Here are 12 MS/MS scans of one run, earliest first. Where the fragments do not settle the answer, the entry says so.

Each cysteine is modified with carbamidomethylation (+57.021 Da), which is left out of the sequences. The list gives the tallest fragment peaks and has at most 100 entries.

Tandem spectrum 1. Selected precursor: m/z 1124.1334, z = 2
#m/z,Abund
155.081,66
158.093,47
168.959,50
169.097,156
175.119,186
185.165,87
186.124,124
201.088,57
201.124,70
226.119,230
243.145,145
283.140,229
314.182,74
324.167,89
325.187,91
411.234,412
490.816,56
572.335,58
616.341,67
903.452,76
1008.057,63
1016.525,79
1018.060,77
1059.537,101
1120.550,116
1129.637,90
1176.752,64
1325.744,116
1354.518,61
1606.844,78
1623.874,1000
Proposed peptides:
1. VLPAGGKPGSGPVLLSAEQLAER picked at isotope +1 [strong, 90%]
Annotated peaks: 175.119 -> y1 | 616.341 -> y5 | 903.452 -> y8 | 1325.744 -> y12 | 1623.874 -> y16 | 158.093 -> y1-NH3 | 1606.844 -> y16-NH3 | 185.165 -> a2 | 155.081 -> internal PG | 169.097 -> internal PA | 186.124 -> internal GK | 201.088 -> internal AE | 201.124 -> internal LS | 226.119 -> internal PAG | 243.145 -> internal GGK | 283.140 -> internal PAGG | 314.182 -> internal AGGK | 411.234 -> internal PAGGK

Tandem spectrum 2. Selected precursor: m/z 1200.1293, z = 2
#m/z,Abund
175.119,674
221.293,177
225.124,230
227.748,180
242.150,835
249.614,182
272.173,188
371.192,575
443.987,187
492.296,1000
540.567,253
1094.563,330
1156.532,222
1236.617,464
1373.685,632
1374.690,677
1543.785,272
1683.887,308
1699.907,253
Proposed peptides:
1. LQELNTGVAVHAASGELTDAFVR picked at isotope +1 [strong, 90%]
Annotated peaks: 175.119 -> y1 | 492.296 -> y4 | 1094.563 -> y10 | 1236.617 -> y12 | 1373.685 -> y13 | 1543.785 -> y15 | 1699.907 -> y17 | 242.150 -> b2 | 371.192 -> b3 | 225.124 -> b2-NH3 | 1374.690 -> b14-NH3

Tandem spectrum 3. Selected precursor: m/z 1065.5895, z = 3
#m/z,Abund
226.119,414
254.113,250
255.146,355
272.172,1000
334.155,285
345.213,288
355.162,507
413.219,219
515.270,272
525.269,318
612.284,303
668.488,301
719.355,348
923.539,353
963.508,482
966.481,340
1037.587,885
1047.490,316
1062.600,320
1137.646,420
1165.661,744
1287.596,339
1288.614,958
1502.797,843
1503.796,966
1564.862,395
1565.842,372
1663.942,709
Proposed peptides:
1. ATGLRPVVELEPSSGVVPAQGSVSIAATFTPR picked at isotope +1 [weak, 60%]
Annotated peaks: 272.172 -> y2 | 1062.600 -> y10 | 1502.797 -> y15 | 923.539 -> b9 | 1165.661 -> b11 | 255.146 -> y2-NH3 | 1503.796 -> y15 M+1

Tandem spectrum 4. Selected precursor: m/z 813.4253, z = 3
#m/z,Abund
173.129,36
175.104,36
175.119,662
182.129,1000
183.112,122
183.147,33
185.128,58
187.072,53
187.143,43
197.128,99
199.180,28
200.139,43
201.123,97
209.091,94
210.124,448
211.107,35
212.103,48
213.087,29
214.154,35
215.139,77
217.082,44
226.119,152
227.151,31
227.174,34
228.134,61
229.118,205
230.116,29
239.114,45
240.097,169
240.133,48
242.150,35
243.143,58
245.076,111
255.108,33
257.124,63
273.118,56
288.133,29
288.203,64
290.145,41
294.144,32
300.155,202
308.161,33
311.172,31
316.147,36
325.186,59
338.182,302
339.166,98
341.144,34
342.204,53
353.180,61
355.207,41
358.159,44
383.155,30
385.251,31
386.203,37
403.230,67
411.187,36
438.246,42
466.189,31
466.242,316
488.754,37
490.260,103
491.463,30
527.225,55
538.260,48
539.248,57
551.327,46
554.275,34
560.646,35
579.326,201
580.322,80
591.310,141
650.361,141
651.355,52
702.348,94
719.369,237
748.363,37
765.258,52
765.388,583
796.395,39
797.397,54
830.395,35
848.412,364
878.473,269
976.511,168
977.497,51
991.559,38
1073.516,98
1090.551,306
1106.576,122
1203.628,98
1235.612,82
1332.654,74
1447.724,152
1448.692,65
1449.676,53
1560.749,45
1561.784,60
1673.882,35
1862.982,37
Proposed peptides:
1. QVQQLAD[Dehydrated]LIDEINKEQTSLDR [strong, 85%]
Annotated peaks: 175.119 -> y1 | 290.145 -> y2 | 403.230 -> y3 | 490.260 -> y4 | 591.310 -> y5 | 719.369 -> y6 | 848.412 -> y7 | 976.511 -> y8 | 488.754 -> y8 2+ | 1090.551 -> y9 | 1203.628 -> y10 | 1332.654 -> y11 | 1447.724 -> y12 | 1673.882 -> y14 | 228.134 -> b2 | 765.388 -> b7 | 878.473 -> b8 | 991.559 -> b9 | 1106.576 -> b10 | 1235.612 -> b11 | 273.118 -> y2-NH3 | 386.203 -> y3-NH3 | 702.348 -> y6-NH3 | 830.395 -> y7-H2O | 1073.516 -> y9-NH3 | 210.124 -> b2-H2O | 211.107 -> b2-NH3 | 338.182 -> b3-H2O | 339.166 -> b3-NH3 | 466.242 -> b4-H2O | 579.326 -> b5-H2O | 650.361 -> b6-H2O | 651.355 -> b6-NH3 | 748.363 -> b7-NH3 | 200.139 -> a2 | 173.129 -> internal SL-CO | 183.112 -> internal SL-H2O | 185.128 -> internal LA | 199.180 -> internal LI-CO | 201.123 -> internal SL | 214.154 -> internal QL-CO | 217.082 -> internal DE-CO | 227.174 -> internal LI | 229.118 -> internal ID | 242.150 -> internal QL | 243.143 -> internal NK | 245.076 -> internal DE | 257.124 -> internal QQ | 342.204 -> internal LID | 358.159 -> internal IDE

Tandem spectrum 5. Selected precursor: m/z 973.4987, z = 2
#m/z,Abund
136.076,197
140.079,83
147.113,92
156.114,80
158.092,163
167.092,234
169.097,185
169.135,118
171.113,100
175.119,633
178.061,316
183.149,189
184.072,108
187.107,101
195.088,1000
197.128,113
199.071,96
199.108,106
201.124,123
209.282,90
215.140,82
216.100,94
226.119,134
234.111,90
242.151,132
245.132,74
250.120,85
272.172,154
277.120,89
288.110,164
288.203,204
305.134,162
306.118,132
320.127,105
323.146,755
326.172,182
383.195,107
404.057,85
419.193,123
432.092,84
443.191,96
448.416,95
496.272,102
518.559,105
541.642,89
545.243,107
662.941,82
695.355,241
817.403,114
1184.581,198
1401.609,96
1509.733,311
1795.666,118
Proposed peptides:
1. GHQLPIDAVGFDFEMLR picked at isotope +1 [strong, 90%]
Annotated peaks: 175.119 -> y1 | 288.203 -> y2 | 695.355 -> y5 | 1184.581 -> y10 | 1509.733 -> y13 | 195.088 -> b2 | 323.146 -> b3 | 158.092 -> y1-NH3 | 305.134 -> b3-H2O | 306.118 -> b3-NH3 | 167.092 -> a2 | 171.113 -> internal AV | 242.151 -> internal QL | 245.132 -> internal ML | 277.120 -> internal FE | 320.127 -> internal GFD | 326.172 -> internal PID | 419.193 -> internal VGFD

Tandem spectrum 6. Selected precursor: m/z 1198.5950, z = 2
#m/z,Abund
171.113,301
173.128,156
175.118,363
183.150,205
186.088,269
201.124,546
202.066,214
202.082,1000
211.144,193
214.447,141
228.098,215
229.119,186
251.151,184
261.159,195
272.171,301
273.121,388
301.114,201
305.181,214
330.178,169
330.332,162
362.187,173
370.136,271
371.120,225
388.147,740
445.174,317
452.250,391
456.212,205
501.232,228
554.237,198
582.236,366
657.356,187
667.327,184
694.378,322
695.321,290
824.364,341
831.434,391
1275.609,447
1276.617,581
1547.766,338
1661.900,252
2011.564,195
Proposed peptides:
1. SNADLFSIGTLPSMEHLEFGTK picked at isotope +2 [strong, 90%]
Annotated peaks: 305.181 -> y3 | 452.250 -> y4 | 694.378 -> y6 | 831.434 -> y7 | 1275.609 -> y11 | 202.082 -> b2 | 273.121 -> b3 | 388.147 -> b4 | 501.232 -> b5 | 370.136 -> b4-H2O | 371.120 -> b4-NH3 | 301.114 -> internal NAD | 445.174 -> internal PSME | 582.236 -> internal PSMEH | 695.321 -> internal PSMEHL | 1276.617 -> y11 M+1

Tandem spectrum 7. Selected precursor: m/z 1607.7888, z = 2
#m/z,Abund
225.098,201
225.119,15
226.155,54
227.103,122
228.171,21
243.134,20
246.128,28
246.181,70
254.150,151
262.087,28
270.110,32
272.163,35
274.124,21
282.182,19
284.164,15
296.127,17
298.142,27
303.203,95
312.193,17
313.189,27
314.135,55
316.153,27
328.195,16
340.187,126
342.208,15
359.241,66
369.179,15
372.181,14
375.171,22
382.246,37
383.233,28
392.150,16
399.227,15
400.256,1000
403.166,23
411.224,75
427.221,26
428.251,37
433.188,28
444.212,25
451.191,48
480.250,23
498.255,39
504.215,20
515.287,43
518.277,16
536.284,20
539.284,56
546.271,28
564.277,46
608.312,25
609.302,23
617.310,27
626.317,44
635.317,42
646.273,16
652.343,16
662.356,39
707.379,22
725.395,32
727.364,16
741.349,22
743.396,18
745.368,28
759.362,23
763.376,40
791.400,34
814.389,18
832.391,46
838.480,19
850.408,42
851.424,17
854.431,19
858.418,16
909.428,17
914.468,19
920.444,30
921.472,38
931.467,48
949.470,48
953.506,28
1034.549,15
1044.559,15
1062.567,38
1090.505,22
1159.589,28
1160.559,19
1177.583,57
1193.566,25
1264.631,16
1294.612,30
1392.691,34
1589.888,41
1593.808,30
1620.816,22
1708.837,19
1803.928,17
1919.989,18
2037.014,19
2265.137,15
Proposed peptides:
1. HSPELAQSVIDSGALDSLVTCLEEFDPGVK picked at isotope +1 [very strong, 99%]
Annotated peaks: 246.181 -> y2 | 303.203 -> y3 | 400.256 -> y4 | 515.287 -> y5 | 662.356 -> y6 | 791.400 -> y7 | 920.444 -> y8 | 1193.566 -> y10 | 1294.612 -> y11 | 1593.808 -> y14 | 1708.837 -> y15 | 2037.014 -> y19 | 2265.137 -> y21 | 225.098 -> b2 | 451.191 -> b4 | 564.277 -> b5 | 635.317 -> b6 | 763.376 -> b7 | 850.408 -> b8 | 949.470 -> b9 | 1062.567 -> b10 | 1177.583 -> b11 | 1264.631 -> b12 | 1392.691 -> b14 | 1620.816 -> b16 | 854.431 -> b17 2+ | 1919.989 -> b19 | 228.171 -> y2-H2O | 382.246 -> y4-H2O | 383.233 -> y4-NH3 | 498.255 -> y5-NH3 | 1803.928 -> y16-H2O | 433.188 -> b4-H2O | 546.271 -> b5-H2O | 617.310 -> b6-H2O | 745.368 -> b7-H2O | 832.391 -> b8-H2O | 931.467 -> b9-H2O | 1044.559 -> b10-H2O | 1159.589 -> b11-H2O | 1160.559 -> b11-NH3 | 536.284 -> a5 | 227.103 -> internal PE | 243.134 -> internal EL | 246.128 -> internal CL-CO | 254.150 -> internal PGV | 262.087 -> internal TC | 270.110 -> internal DPG | 274.124 -> internal CL | 296.127 -> internal SPE-H2O | 298.142 -> internal IDS-H2O | 313.189 -> internal LAQ | 314.135 -> internal SPE | 316.153 -> internal IDS | 340.187 -> internal PEL | 369.179 -> internal DPGV | 372.181 -> internal LEE | 375.171 -> internal TCL | 392.150 -> internal EFD | 403.166 -> internal CLE | 411.224 -> internal PELA | 427.221 -> internal SPEL | 428.251 -> internal QSVI | 504.215 -> internal TCLE | 539.284 -> internal PELAQ | 626.317 -> internal PELAQS

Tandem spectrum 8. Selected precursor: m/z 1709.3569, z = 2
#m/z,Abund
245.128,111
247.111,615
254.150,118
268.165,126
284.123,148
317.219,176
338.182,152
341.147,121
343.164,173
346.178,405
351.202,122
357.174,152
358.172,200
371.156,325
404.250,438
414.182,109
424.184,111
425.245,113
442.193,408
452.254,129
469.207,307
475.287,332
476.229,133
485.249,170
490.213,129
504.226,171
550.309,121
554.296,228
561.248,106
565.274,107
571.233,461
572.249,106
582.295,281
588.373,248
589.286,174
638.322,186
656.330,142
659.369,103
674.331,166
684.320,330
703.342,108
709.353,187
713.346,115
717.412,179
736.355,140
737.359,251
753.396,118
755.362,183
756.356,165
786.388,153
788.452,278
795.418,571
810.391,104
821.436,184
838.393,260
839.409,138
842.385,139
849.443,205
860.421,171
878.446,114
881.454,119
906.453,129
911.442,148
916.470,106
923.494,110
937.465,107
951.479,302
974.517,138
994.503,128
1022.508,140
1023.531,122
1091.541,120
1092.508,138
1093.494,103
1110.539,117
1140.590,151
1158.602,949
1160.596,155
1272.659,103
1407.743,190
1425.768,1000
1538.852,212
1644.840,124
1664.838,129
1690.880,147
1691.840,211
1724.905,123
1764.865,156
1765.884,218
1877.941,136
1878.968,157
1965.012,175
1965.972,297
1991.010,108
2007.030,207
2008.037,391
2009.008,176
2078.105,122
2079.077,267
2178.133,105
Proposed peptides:
1. VM[Oxidation]VWGPAGMFLGFPGEGQ[Deamidated]LPGLPSGEAELASLGK picked at isotope +1 [strong, 90%]
Annotated peaks: 317.219 -> y3 | 404.250 -> y4 | 475.287 -> y5 | 588.373 -> y6 | 717.412 -> y7 | 788.452 -> y8 | 974.517 -> y10 | 1158.602 -> y12 | 1425.768 -> y15 | 1538.852 -> y16 | 1724.905 -> y18 | 2008.037 -> y21 | 247.111 -> b2 | 346.178 -> b3 | 589.286 -> b5 | 1092.508 -> b10 | 1140.590 -> y12-H2O | 1407.743 -> y15-H2O | 1991.010 -> y21-NH3 | 268.165 -> internal LPG | 284.123 -> internal PGE | 341.147 -> internal PGEG | 371.156 -> internal PSGE | 442.193 -> internal PSGEA | 452.254 -> internal PGLPS | 490.213 -> internal M[Oxidation]VWG | 504.226 -> internal PAGMF | 571.233 -> internal PSGEAE

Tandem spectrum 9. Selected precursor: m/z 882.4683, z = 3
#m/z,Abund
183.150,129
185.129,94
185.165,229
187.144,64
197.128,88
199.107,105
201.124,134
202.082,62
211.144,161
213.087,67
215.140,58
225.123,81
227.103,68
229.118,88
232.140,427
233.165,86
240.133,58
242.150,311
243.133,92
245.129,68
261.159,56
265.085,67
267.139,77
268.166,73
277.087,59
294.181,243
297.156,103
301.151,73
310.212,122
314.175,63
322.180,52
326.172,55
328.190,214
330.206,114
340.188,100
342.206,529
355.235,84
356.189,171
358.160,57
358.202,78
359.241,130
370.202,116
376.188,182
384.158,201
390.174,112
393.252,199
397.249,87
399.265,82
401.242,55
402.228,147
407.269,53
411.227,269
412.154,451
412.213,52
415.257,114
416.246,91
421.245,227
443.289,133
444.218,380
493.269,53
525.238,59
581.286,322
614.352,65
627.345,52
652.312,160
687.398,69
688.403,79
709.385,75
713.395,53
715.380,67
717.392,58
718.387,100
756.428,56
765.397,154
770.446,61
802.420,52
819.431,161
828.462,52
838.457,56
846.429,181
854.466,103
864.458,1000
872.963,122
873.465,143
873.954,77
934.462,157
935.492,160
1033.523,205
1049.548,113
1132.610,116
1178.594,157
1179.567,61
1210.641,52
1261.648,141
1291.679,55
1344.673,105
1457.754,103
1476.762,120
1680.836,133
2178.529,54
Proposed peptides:
1. EPLVLNSVIGFGGAIENGLIAHPDGR [very strong, 99%]
Annotated peaks: 232.140 -> y2 | 444.218 -> y4 | 581.286 -> y5 | 652.312 -> y6 | 765.397 -> y7 | 935.492 -> y9 | 1049.548 -> y10 | 1178.594 -> y11 | 1291.679 -> y12 | 1476.762 -> y15 | 1680.836 -> y17 | 227.103 -> b2 | 340.188 -> b3 | 322.180 -> b3-H2O | 421.245 -> b4-H2O | 199.107 -> a2 | 242.150 -> internal GAI | 301.151 -> internal NSV | 310.212 -> internal PLV | 355.235 -> internal GLIA

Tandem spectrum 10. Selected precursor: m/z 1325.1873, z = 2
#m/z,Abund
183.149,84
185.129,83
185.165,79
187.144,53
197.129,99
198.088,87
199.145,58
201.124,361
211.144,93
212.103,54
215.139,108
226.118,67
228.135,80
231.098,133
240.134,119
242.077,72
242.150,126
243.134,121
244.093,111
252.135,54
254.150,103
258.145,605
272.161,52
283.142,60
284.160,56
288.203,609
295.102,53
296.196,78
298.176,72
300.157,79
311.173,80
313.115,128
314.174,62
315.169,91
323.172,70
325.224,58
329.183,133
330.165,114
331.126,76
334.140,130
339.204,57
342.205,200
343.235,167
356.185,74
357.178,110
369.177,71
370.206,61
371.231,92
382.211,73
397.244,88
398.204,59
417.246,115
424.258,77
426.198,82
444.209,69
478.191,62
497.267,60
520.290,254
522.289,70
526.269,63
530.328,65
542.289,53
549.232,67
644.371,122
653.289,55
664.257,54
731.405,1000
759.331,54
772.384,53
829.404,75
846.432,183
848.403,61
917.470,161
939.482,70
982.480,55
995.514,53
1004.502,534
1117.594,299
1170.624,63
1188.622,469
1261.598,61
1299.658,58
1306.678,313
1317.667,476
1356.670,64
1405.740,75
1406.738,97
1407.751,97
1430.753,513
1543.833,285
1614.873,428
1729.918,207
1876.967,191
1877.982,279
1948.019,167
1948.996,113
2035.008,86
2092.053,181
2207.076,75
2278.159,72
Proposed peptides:
1. SLGIADGSAFDALLEALSADSNIELR picked at isotope +1 [very strong, 99%]
Annotated peaks: 288.203 -> y2 | 417.246 -> y3 | 530.328 -> y4 | 644.371 -> y5 | 731.405 -> y6 | 846.432 -> y7 | 917.470 -> y8 | 1004.502 -> y9 | 1117.594 -> y10 | 1188.622 -> y11 | 1317.667 -> y12 | 1430.753 -> y13 | 1543.833 -> y14 | 1614.873 -> y15 | 1876.967 -> y17 | 1948.019 -> y18 | 2092.053 -> y20 | 2207.076 -> y21 | 201.124 -> b2 | 258.145 -> b3 | 371.231 -> b4 | 772.384 -> b9 | 829.404 -> y7-NH3 | 1299.658 -> y12-H2O | 240.134 -> b3-H2O | 424.258 -> b5-H2O | 343.235 -> a4 | 185.129 -> internal IA | 215.139 -> internal LE-CO | 228.135 -> internal NI | 242.150 -> internal GIA | 243.134 -> internal LE | 244.093 -> internal ADG | 254.150 -> internal ALS-H2O | 272.161 -> internal ALS | 300.157 -> internal IAD | 314.174 -> internal LEA | 315.169 -> internal SNI | 331.126 -> internal ADGS | 334.140 -> internal AFD | 357.178 -> internal NIE | 444.209 -> internal SNIE | 1877.982 -> y17 M+1

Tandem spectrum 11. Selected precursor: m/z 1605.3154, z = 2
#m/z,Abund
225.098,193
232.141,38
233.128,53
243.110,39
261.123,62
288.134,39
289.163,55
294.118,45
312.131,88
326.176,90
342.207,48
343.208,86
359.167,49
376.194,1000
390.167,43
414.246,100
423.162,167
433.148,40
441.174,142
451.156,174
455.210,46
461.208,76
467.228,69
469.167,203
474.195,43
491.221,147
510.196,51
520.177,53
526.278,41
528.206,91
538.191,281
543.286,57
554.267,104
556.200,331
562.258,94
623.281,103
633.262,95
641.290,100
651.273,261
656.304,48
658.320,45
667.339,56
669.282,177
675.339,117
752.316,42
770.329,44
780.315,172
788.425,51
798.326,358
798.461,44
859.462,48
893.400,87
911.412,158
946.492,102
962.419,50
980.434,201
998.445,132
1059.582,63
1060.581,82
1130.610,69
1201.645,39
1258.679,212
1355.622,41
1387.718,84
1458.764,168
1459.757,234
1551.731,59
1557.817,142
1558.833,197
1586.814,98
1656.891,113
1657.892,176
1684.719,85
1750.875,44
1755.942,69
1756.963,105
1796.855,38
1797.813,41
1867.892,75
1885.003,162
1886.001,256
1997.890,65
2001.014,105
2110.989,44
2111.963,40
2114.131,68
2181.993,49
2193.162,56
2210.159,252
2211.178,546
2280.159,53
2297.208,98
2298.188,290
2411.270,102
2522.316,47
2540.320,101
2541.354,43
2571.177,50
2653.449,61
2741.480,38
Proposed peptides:
1. EDSHSLELSPLDEVVVAEGAALSALLADSGGR picked at isotope +2 [very strong, 99%]
Annotated peaks: 232.141 -> y2 | 289.163 -> y3 | 376.194 -> y4 | 491.221 -> y5 | 562.258 -> y6 | 675.339 -> y7 | 788.425 -> y8 | 859.462 -> y9 | 946.492 -> y10 | 1059.582 -> y11 | 1130.610 -> y12 | 1201.645 -> y13 | 1258.679 -> y14 | 1387.718 -> y15 | 1458.764 -> y16 | 1557.817 -> y17 | 1656.891 -> y18 | 1755.942 -> y19 | 1885.003 -> y20 | 2210.159 -> y23 | 2297.208 -> y24 | 469.167 -> b4 | 556.200 -> b5 | 669.282 -> b6 | 798.326 -> b7 | 911.412 -> b8 | 998.445 -> b9 | 1551.731 -> b14 | 359.167 -> y4-NH3 | 474.195 -> y5-NH3 | 658.320 -> y7-NH3 | 2193.162 -> y23-NH3 | 2280.159 -> y24-NH3 | 2522.316 -> y26-NH3 | 451.156 -> b4-H2O | 538.191 -> b5-H2O | 651.273 -> b6-H2O | 780.315 -> b7-H2O | 893.400 -> b8-H2O | 980.434 -> b9-H2O | 441.174 -> a4 | 528.206 -> a5 | 641.290 -> a6 | 770.329 -> a7 | 225.098 -> internal SH | 294.118 -> internal SHS-H2O | 312.131 -> internal SHS | 455.210 -> internal PLDE | 467.228 -> internal HSLE | 1060.581 -> y11 M+1 | 1459.757 -> y16 M+1 | 1558.833 -> y17 M+1 | 1657.892 -> y18 M+1 | 1886.001 -> y20 M+1 | 2211.178 -> y23 M+1

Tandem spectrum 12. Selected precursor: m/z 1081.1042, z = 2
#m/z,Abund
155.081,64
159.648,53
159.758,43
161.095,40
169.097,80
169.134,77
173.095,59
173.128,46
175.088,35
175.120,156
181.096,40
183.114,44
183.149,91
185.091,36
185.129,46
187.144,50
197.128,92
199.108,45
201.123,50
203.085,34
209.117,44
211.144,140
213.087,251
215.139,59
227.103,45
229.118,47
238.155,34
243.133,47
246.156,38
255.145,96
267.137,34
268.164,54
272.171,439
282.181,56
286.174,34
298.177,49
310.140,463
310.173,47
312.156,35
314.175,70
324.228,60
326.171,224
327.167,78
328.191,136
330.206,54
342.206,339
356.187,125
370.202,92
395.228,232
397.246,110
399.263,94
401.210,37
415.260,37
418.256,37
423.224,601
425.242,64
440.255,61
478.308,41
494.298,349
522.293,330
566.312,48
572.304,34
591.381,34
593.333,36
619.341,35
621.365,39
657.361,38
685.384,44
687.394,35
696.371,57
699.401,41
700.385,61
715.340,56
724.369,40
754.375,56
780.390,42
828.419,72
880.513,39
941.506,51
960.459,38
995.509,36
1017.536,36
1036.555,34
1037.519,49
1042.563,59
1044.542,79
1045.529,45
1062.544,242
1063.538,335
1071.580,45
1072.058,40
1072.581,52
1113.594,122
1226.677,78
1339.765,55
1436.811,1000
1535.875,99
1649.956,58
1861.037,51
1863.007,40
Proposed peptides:
1. MAPPDLVPLLATLLGQEEPR picked at isotope +1 [very strong, 99%]
Annotated peaks: 175.120 -> y1 | 272.171 -> y2 | 401.210 -> y3 | 715.340 -> y6 | 828.419 -> y7 | 941.506 -> y8 | 1042.563 -> y9 | 1113.594 -> y10 | 1226.677 -> y11 | 1339.765 -> y12 | 1436.811 -> y13 | 1535.875 -> y14 | 1861.037 -> y17 | 203.085 -> b2 | 724.369 -> b7 | 255.145 -> y2-NH3 | 175.088 -> a2 | 696.371 -> a7 | 1071.580 -> p-H2O 2+ | 1072.058 -> p-NH3 2+ | 268.164 -> internal LAT-H2O | 286.174 -> internal LAT | 310.140 -> internal PPD | 324.228 -> internal PLL | 326.171 -> internal PDL | 399.263 -> internal LLAT | 423.224 -> internal PPDL | 425.242 -> internal PDLV | 522.293 -> internal PPDLV

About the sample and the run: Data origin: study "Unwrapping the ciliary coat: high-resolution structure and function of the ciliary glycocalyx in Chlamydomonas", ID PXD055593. Taxonomy: Chlamydomonas reinhardtii. Recorded for this sample: strain: M32; genotype: wild type; material: isolated cilia. Digestion enzyme: trypsin. Spectra were acquired by HCD fragmentation; the instrument was Q Exactive HF.